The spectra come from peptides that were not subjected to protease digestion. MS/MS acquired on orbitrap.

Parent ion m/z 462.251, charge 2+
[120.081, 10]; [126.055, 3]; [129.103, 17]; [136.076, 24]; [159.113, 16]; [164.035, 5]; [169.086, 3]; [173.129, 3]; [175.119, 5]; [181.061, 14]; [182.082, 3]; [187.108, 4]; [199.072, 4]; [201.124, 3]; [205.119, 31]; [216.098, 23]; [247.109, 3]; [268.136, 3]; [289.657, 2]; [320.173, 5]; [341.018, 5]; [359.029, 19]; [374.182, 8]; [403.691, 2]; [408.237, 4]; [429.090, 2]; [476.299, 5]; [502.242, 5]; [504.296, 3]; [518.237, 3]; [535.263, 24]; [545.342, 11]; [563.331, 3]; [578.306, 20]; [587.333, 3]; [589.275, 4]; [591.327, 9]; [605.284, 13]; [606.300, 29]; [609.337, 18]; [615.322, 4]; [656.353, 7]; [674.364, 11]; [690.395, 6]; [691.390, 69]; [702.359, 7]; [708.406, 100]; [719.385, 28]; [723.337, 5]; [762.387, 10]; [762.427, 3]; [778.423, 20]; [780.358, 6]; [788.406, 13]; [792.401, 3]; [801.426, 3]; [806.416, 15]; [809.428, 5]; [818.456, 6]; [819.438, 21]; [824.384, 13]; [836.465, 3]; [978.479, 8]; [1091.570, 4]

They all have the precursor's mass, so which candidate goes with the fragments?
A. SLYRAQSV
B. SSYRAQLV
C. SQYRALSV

Answer: C
Matching the b and y ions to the spectrum gives 6 for A, 2 for B and 10 for C.

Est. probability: 0.99
Labelled peaks: 136.076 imm Y; 173.129 int LS-CO; 187.108 y2-H2O; 199.072 b2-NH3; 201.124 int LS; 205.119 y2; 216.098 b2; 268.136 b4 2+; 320.173 int YR; 504.296 int YRAL; 518.237 b4-NH3; 535.263 b4; 545.342 y5; 578.306 a5; 589.275 b5-NH3; 606.300 b5; 690.395 y6-H2O; 691.390 a6; 702.359 b6-NH3; 708.406 y6; 719.385 b6; 778.423 a7; 788.406 b7-H2O; 806.416 b7; 818.456 y7-H2O; 819.438 y7-NH3; 836.465 y7